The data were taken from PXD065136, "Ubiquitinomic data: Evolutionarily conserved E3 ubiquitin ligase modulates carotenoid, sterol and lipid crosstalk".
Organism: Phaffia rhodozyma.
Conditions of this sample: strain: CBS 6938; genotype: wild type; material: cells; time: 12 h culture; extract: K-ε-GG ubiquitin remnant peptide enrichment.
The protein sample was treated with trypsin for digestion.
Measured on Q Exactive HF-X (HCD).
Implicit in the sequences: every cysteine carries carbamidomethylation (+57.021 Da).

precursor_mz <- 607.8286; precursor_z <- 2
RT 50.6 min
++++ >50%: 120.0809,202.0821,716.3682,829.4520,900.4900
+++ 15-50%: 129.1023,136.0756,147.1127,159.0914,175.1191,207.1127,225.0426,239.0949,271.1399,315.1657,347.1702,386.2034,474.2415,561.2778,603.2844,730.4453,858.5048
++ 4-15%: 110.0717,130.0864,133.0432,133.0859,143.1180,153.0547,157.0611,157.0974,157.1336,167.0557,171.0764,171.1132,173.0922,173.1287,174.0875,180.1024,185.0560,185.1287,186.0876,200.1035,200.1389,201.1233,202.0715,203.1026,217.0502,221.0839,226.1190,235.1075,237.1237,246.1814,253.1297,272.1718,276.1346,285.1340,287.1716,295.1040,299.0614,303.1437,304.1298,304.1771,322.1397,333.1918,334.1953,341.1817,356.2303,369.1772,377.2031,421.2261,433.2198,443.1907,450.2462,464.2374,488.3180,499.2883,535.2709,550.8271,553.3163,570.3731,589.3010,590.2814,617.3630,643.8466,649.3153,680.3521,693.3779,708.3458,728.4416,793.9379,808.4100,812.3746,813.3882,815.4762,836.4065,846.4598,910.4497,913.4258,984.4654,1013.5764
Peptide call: SNIALIENNAR
Conf.: secure
Could also be: none found
Modifications: none; Elemental formula: C50H87N17O18; Monoisotopic mass: 1213.6415 Da; Precursor error: +0.9 ppm; Intensity explained: 33%; Bonds covered: 7 of 10; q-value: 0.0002; From protein: Predicted carbohydrate kinase, contains PfkB domain (A0A0F7SMQ0); Location: 309-319; Precursor neutral mass: 1213.643 Da; Residues the ladder does not order: S1-N2, N8-A10
Identified fragments:
m/z 202.0821: b2
m/z 900.4900: y8
m/z 716.3682: y6
m/z 829.4520: y7
m/z 315.1657: b3
m/z 603.2844: y5
m/z 175.1191: y1
m/z 386.2034: b4
m/z 474.2415: y4
m/z 369.1772: b4-NH3
m/z 1013.5764: y9
m/z 499.2883: b5
m/z 287.1716: a3
m/z 185.0560: b2-NH3
m/z 174.0875: a2